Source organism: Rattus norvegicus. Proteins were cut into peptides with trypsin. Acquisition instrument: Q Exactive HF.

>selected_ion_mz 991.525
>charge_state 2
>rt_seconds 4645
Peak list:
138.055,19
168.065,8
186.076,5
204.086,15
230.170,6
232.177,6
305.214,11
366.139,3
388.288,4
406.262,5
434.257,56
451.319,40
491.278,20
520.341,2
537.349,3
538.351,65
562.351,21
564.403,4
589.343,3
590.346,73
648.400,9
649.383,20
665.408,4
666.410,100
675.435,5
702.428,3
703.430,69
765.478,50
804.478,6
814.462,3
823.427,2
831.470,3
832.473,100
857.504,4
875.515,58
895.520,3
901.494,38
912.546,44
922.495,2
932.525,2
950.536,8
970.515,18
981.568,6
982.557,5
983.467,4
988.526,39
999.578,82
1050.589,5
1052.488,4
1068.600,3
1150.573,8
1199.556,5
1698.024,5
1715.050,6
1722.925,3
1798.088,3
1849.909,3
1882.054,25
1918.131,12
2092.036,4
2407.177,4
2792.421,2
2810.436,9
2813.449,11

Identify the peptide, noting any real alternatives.
[+304.2071]-EGVIEC[+47.9847]SFVQSK[+304.2071]
Confidence: 0.90
Also possible: none in contention

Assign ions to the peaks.
mz,ion
305.214,whole tag
406.262,a1
434.257,b1
451.319,y1
491.278,b2
520.341,y2-H2O
538.351,y2
562.351,a3
590.346,b3
648.400,y3-H2O
649.383,y3-NH3
666.410,y3
675.435,a4
703.430,b4
765.478,y4
804.478,a5
814.462,b5-H2O
832.473,b5
895.520,y5-NH3
912.546,y5
981.568,y6-H2O
982.557,y6-NH3
983.467,b6
999.578,y6
1052.488,b7-H2O
1150.573,y7
1199.556,b8-H2O

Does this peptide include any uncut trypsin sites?
No site was missed.

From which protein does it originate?
Malate dehydrogenase, mitochondrial (Mdh2, P04636), residues 270 to 281 (other genes whose proteins hold it: 1).

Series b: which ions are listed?
b1, b2, b3, b4, b5 and b6.